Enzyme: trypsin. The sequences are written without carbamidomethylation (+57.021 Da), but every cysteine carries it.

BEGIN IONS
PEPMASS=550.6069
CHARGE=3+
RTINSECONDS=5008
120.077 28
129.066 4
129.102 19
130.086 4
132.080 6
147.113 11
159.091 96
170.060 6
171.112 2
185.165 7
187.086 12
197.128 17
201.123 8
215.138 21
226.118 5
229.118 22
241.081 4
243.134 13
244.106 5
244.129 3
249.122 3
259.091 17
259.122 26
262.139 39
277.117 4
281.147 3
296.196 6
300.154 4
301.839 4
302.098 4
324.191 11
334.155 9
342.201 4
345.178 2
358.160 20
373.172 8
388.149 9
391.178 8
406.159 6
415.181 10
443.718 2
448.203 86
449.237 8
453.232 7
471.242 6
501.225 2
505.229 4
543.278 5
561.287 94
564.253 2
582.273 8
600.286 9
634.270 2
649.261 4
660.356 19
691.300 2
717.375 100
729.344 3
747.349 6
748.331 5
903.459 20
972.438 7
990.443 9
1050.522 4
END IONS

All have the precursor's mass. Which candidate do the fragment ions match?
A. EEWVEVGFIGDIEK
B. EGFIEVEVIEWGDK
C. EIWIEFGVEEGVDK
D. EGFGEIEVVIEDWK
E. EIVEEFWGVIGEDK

Pick E, EIVEEFWGVIGEDK. b and y ions matched in the spectrum: 4 for A, 3 for B, 3 for C, 1 for D and 15 for E.

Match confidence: confident
Annotated peaks: 147.113 = y1+ +K; 262.139 = y2+ +D; 391.178 = y3+ +E; 448.203 = y4+ +G; 561.287 = y5+ +I; 281.147 = y5++; 660.356 = y6+ +V; 717.375 = y7+ +G; 903.459 = y8+ +W; 1050.522 = y9+ +F; 243.134 = b2+ +EI; 342.201 = b3+ +V; 471.242 = b4+ +E; 600.286 = b5+ +E; 747.349 = b6+ +F; 129.102 = y1-H2O+; 130.086 = y1-NH3+; 244.129 = y2-H2O+; 373.172 = y3-H2O+; 187.086 = y3-H2O++; 543.278 = y5-H2O+; 443.718 = y8-NH3++; 324.191 = b3-H2O+; 453.232 = b4-H2O+; 582.273 = b5-H2O+; 729.344 = b6-H2O+; 972.438 = b8-H2O+; 215.138 = a2+; 171.112 = IG internal; 201.123 = VE-CO internal; 229.118 = VE internal; 241.081 = EE-H2O internal; 244.106 = WG internal; 249.122 = EF-CO internal; 259.091 = EE internal; 277.117 = EF internal; 300.154 = IGE internal; 302.098 = GED internal; 334.155 = FW internal; 358.160 = VEE internal; 388.149 = EEF-H2O internal; 406.159 = EEF internal; 415.181 = IGED internal; 505.229 = VEEF internal; 159.091 = immonium W